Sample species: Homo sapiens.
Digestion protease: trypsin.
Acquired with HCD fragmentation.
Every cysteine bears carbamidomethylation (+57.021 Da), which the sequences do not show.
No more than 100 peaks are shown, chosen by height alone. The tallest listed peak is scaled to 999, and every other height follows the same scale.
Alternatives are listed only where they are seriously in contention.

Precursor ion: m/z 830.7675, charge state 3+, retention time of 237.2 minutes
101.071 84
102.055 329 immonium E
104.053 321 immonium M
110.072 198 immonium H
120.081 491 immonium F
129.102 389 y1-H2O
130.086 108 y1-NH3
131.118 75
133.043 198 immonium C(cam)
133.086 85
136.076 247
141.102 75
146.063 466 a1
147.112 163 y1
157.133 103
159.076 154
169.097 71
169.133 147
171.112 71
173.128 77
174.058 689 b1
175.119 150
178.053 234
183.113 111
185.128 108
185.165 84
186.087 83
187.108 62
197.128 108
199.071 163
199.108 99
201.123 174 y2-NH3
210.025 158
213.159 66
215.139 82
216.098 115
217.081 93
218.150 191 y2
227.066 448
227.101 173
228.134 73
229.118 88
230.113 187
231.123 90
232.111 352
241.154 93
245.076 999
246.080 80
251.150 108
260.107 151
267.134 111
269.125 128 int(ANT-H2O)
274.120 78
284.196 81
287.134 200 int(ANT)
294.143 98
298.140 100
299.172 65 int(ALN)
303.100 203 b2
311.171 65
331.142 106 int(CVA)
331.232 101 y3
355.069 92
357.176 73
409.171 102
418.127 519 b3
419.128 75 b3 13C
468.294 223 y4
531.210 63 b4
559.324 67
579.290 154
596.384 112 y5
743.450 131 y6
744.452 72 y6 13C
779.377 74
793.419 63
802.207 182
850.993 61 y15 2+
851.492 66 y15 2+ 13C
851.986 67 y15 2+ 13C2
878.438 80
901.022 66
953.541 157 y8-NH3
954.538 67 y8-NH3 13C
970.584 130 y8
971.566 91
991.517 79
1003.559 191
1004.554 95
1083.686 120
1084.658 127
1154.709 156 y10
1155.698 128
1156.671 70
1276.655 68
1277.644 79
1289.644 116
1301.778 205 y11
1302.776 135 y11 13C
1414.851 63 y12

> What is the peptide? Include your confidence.
1) (+42.01)-MEDLCVANTLFALNLFKHLAK - almost certain, 99%